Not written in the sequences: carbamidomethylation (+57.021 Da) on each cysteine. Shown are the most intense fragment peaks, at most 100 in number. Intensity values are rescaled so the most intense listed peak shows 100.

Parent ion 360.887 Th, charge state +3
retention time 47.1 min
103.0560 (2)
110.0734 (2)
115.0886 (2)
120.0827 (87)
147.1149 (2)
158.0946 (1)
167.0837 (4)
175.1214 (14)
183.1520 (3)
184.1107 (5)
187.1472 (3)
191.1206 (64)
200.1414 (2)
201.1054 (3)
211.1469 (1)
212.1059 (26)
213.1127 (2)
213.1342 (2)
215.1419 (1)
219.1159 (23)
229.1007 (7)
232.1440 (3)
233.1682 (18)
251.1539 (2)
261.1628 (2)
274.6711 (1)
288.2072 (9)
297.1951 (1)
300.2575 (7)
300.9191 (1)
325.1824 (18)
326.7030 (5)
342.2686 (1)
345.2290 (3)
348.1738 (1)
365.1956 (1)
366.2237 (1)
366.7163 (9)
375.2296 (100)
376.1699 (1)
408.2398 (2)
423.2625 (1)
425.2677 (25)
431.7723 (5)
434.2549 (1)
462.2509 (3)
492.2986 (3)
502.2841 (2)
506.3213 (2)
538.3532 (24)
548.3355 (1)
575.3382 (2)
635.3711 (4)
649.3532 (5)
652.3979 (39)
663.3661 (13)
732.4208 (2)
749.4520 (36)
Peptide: AFIPNIHIR
Reliability: confident
PTMs: none
Chemical formula: C51H81N15O11
Monoisotopic mass: 1079.6240 Da
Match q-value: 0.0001
Measured neutral mass: 1079.639 Da
Order not fixed by the main ion series: A1-F2
Peak labels:
ion	m/z
y6²⁺	375.2296
imm F	120.0827
a2	191.1206
y5	652.3979
y6	749.4520
int(PN)	212.1059
y3	425.2677
y4	538.3532
b2	219.1159
int(FI-CO)	233.1682
y1	175.1214
y6-NH3²⁺	366.7163
y2	288.2072
y5²⁺	326.7030
int(PN-CO)	184.1107
y7²⁺	431.7723
y5-NH3	635.3711
int(PNIH)	462.2509
b2-H2O	201.1054
int(IP-CO)	183.1520
imm H	110.0734
int(FI)	261.1628
int(PNIHI)	575.3382
int(IH)	251.1539
y3-NH3	408.2398
y6-NH3	732.4208
int(IP)	211.1469
int(NIH)	365.1956
y1-NH3	158.0946
y7-NH3²⁺	423.2625

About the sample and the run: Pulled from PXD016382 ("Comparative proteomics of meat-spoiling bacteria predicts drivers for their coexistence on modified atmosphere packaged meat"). The sample: material: bacterial cells; medium: meat simulation medium; time: exponential growth phase. The proteins were cleaved with trypsin. Fragment spectra were generated by HCD and measured on Q Exactive HF-X.